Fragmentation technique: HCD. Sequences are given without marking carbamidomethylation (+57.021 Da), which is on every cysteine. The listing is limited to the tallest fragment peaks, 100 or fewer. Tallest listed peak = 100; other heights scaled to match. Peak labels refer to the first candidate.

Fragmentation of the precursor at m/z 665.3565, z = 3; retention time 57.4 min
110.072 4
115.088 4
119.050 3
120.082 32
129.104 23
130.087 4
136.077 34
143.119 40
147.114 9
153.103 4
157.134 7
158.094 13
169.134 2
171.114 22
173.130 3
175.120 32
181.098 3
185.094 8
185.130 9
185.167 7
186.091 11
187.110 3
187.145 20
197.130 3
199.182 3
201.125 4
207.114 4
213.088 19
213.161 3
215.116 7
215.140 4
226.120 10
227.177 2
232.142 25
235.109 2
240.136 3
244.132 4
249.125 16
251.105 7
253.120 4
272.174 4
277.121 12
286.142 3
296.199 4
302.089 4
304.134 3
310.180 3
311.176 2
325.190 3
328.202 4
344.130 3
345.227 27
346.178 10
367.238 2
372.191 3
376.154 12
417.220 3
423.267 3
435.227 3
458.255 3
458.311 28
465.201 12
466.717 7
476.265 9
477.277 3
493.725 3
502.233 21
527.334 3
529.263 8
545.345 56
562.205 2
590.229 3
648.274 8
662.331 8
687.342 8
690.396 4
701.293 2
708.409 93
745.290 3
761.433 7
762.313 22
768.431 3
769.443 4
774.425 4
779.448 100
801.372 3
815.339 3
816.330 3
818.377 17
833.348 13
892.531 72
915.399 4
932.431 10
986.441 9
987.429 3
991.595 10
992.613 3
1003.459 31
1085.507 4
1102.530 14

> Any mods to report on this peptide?
No reportable modification.

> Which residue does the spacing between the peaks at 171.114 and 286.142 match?
A difference of 115.028 is observed; it matches aspartate (D), residue mass 115.027.

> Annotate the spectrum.
136.077: imm(Y), 143.119: a2, 153.103: b2-H2O, 157.134: internal-IA-CO, 158.094: y1-NH3, 171.114: b2, 173.130: internal-SI-CO, 175.120: y1, 185.130: internal-IA, 185.167: internal-VI-CO, 199.182: internal-II-CO, 201.125: internal-SI, 207.114: internal-AY-CO, 213.161: internal-VI, 215.116: y2-NH3, 227.177: internal-II, 232.142: y2, 235.109: internal-AY, 244.132: internal-DK, 251.105: internal-YS, 286.142: b3, 328.202: y3-NH3, 345.227: y3, 435.227: internal-IAYS, 458.311: y4, 466.717: b9++, 477.277: internal-YSII, 493.725: b10-NH3++, 502.233: b10++, 527.334: y5-H2O, 529.263: b5, 545.345: y5, 687.342: b7, 690.396: y6-H2O, 708.409: y6, 761.433: y7-H2O, 779.448: y7, 818.377: b8, 892.531: y8, 915.399: b9-NH3, 986.441: b10-NH3, 991.595: y9, 1003.459: b10, 1085.507: b11-NH3, 1102.530: b11

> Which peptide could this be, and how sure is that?
AVDKDTGMNAVIAYSIIGR
Confidence in the match: 99%

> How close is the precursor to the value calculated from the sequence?
Compared with the calculated m/z (665.3507), the error amounts to +8.7 ppm.

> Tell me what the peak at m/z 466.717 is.
m/z 466.717 is b9++: the first 9 residues (AVDKDTGMN), charge 2+.

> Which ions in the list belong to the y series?
y1, y2, y3, y4, y5, y6, y7, y8 and y9.